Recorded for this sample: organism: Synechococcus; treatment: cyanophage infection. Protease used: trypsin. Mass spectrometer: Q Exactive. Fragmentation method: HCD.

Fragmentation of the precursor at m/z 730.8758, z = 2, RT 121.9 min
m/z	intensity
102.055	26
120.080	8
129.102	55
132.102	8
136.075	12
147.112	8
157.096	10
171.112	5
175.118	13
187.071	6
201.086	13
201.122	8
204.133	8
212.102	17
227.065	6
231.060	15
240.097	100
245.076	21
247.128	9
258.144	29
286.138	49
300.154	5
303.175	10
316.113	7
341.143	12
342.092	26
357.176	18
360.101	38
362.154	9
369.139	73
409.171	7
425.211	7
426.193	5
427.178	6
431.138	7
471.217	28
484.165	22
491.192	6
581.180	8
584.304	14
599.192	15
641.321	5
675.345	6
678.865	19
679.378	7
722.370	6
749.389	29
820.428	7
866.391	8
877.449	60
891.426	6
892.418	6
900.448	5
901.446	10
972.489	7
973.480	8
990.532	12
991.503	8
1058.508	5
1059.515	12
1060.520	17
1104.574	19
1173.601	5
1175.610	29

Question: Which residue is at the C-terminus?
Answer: Arginine (R).

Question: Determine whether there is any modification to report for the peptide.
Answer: Yes - carbamidomethylation on the N-terminus.

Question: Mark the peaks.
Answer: 102.055 is immonium E, 129.102 is a1, 136.075 is immonium Y, 157.096 is b1, 175.118 is y1, 258.144 is a2, 286.138 is b2, 357.176 is b3, 425.211 is y3, 471.217 is b4, 584.304 is b5, 641.321 is b6, 749.389 is y6, 820.428 is y7, 877.449 is y8, 990.532 is y9, 1104.574 is y10, 1175.610 is y11

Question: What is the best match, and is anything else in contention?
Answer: [Carbamidomethyl]-VEANIGAPQVSYR (0.85)

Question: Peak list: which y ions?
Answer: y1, y3, y6, y7, y8, y9, y10 and y11.

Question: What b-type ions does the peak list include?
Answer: b1, b2, b3, b4, b5 and b6.